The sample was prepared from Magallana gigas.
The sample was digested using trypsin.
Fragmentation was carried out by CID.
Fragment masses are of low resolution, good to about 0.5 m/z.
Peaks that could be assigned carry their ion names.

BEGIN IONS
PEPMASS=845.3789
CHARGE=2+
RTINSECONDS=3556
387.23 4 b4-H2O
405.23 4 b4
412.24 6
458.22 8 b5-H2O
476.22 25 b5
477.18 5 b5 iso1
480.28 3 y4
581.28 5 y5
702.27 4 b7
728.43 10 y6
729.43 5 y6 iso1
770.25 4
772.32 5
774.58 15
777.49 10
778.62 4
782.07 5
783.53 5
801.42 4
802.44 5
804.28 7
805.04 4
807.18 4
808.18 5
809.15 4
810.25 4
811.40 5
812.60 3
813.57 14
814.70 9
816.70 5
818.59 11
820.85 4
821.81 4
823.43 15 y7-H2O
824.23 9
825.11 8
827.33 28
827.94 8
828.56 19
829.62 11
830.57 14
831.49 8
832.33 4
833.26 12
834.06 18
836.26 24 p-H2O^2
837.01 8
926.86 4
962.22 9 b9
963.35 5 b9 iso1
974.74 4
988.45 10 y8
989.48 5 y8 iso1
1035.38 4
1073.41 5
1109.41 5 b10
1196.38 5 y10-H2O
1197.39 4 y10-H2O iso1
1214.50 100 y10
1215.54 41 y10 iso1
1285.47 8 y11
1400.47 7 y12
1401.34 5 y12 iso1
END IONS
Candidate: ASMDAPEFLM[Oxidation]TDFAK
Conf.: 99%
Could also be: none in contention
Mass error: +0.4 ppm
Bond coverage: 7 of 14
Precursor neutral mass: 1688.743 Da
Residues the ladder does not order: A1-M3, P6-E7, F8-L9, D12-K15